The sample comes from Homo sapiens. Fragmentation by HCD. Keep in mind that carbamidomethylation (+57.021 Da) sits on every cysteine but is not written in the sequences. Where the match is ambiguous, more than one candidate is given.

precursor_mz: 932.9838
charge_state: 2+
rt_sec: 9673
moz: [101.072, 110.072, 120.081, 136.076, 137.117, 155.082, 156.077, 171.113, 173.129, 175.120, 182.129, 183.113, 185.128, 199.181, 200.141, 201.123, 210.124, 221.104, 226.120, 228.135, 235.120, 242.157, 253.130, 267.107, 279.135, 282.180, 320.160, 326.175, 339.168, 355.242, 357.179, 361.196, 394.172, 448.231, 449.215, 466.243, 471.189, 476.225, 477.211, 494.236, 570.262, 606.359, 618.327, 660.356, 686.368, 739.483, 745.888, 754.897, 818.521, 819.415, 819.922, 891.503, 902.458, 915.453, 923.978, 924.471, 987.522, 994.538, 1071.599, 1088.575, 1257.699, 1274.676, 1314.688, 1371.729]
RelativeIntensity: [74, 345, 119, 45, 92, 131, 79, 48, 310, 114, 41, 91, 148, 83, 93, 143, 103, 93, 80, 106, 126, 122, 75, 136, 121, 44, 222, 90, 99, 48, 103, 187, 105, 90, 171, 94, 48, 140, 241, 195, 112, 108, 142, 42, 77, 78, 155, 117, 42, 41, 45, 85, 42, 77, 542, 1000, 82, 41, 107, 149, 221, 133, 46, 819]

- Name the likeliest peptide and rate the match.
  * QVEHPSVTSPLTVEWR (prob. 99%)

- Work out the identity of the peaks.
  - precursor-NH3++, 924.471
- y12, 1371.729
- precursor-H2O++, 923.978
- imm. H, 110.072
- internal VT-CO, 173.129
- b4-NH3, 477.211
- b4, 494.236
- y2, 361.196
- y13-H2O++, 745.888
- y9, 1088.575
- internal VT, 201.123
- b4-H2O, 476.225
- internal EH, 267.107
- y11, 1274.676
- internal HP, 235.120
- y13++, 754.897
- y1, 175.120
- b2, 228.135
- b2-H2O, 210.124
- b3, 357.179
- b3-H2O, 339.168
- a4, 466.243
- a2, 200.141
- internal VT-H2O, 183.113
- y8, 987.522
- y12++, 686.368
- a1, 101.072
- y14++ isotope, 819.922
- y14++, 819.415

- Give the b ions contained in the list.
  b2, b3 and b4.

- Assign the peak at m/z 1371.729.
  The signal at m/z 1371.729 is annotated y12: the last 12 residues (PSVTSPLTVEWR), charge 1+.

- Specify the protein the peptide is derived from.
  HLA class II histocompatibility antigen, DRB1 beta chain (HLA-DRB1, P01911), residues 203 to 218; the same sequence is also encoded elsewhere (other genes: 1).

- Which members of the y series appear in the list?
  y1, y2, y8, y9, y11, y12, y13 and y14.